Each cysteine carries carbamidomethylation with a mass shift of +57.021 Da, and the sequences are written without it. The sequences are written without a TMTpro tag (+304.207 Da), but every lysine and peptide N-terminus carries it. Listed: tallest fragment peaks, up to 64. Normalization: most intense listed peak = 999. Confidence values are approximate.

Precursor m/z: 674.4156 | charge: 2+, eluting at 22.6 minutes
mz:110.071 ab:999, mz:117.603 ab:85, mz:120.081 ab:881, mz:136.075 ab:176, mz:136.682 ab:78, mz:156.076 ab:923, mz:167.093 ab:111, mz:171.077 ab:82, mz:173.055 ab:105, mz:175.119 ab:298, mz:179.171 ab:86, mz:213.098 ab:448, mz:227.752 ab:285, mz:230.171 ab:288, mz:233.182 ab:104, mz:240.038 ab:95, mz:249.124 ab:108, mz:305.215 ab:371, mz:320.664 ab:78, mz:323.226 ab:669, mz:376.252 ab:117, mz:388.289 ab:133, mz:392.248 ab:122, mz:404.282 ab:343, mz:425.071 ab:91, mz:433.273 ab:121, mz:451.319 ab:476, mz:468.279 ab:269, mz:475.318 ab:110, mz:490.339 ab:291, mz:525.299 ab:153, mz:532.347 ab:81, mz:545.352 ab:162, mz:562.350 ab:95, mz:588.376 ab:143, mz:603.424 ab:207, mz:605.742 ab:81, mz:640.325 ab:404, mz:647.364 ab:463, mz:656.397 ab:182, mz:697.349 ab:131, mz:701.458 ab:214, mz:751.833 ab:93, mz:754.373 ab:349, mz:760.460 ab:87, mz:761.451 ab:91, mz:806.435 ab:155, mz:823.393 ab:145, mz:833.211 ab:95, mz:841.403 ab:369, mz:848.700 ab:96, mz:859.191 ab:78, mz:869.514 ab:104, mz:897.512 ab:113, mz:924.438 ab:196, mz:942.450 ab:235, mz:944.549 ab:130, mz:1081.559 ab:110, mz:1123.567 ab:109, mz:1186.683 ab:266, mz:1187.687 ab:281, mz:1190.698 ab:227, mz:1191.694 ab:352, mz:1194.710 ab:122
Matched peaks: 110.071 Imm-H, 305.215 intact tag, 404.282 b1, 451.319 y1, 475.318 b2, 532.347 b3, 588.376 y2, 647.364 b4, 701.458 y3, 760.460 b5, 869.514 a6, 897.512 b6, 944.549 y6
Possible sequences:
- VAGDLHK, 99%
Mods: only the fixed ones
Formula: C48[13C]14H104N12[15N]4O16
Precursor mass error: -0.1 ppm
Share of listed intensity explained: 25%
Backbone bonds with an ion: 6 of 6
Precursor neutral mass: 1346.817 Da
Residues whose order the peaks leave open: none

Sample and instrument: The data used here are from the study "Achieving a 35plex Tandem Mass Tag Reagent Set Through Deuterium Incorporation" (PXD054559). Sample from Homo sapiens. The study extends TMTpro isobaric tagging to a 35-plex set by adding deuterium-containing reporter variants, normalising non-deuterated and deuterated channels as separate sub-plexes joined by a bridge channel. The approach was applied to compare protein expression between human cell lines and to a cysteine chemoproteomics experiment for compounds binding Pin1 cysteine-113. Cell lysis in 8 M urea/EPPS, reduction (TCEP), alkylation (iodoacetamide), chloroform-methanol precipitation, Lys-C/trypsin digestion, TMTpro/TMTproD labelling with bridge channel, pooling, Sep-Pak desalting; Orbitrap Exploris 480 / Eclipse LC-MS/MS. Conditions of this sample: material: cells. The digesting enzyme was trypsin. MS/MS fragmentation: HCD.